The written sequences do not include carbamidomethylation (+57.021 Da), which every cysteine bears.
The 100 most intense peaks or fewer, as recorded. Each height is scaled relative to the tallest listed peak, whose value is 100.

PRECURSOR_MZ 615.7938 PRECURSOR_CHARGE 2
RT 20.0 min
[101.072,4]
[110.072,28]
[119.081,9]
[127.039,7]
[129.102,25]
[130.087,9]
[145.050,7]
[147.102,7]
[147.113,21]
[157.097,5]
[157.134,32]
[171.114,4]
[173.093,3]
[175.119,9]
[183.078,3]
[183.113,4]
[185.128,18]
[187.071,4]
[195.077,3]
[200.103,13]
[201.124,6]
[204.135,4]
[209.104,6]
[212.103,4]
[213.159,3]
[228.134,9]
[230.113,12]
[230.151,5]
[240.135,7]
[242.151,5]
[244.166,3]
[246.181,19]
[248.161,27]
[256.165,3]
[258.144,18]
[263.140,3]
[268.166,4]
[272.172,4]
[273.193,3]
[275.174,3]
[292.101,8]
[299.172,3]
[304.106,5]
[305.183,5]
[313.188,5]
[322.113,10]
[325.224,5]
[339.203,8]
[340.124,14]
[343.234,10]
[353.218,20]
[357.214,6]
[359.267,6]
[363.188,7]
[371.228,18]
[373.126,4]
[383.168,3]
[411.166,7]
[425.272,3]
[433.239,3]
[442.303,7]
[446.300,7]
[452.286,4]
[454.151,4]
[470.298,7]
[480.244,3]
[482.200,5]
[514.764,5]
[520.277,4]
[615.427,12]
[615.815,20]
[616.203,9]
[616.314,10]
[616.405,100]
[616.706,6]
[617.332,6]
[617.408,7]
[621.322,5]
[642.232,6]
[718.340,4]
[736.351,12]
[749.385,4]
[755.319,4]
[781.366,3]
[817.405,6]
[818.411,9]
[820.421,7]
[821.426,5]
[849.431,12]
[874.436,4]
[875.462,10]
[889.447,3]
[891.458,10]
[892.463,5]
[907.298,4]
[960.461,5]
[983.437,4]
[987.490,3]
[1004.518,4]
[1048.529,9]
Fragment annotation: 110.07 H immonium; 129.10 y1-H2O; 130.09 y1-NH3; 147.11 y1; 230.15 y2-H2O; 248.16 y2; 322.11 b3-H2O; 340.12 b3; 363.19 y3; 383.17 a4; 411.17 b4; 482.20 b5; 514.76 y9^2; 642.23 b6; 749.39 y6; 755.32 b7; 820.42 y7; 821.43 y7 M+1; 874.44 y8-NH3; 891.46 y8; 892.46 y8 M+1; 983.44 b9
First choice: DSHAACLLDTK (confident, 99%)
Modified residues: only the fixed ones
Elemental formula: C50H83N15O19S
Calculated mass: 1229.5710 Da
Error: +1.6 ppm
Bond coverage: 9 of 10
From protein: Pyruvate kinase (CHLRE_05g234700v5, A0A2K3DST4)
Protein positions: 1321-1331
Protein's organism: Chlamydomonas reinhardtii
Likely interfering peptide: VGALAPSEASAGAK/2 at m/z 614.83, with 157.10 b2; 228.13 b3; 275.17 y3; 433.24 y5; 817.41 y9

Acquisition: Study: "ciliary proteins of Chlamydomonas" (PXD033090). Biological source: Chlamydomonas reinhardtii. Sample conditions: strain: 21gr (CC-1690, mt+); genotype: wild type; material: cilia. enzyme=trypsin. Which instrument and fragmentation? Q Exactive HF and HCD.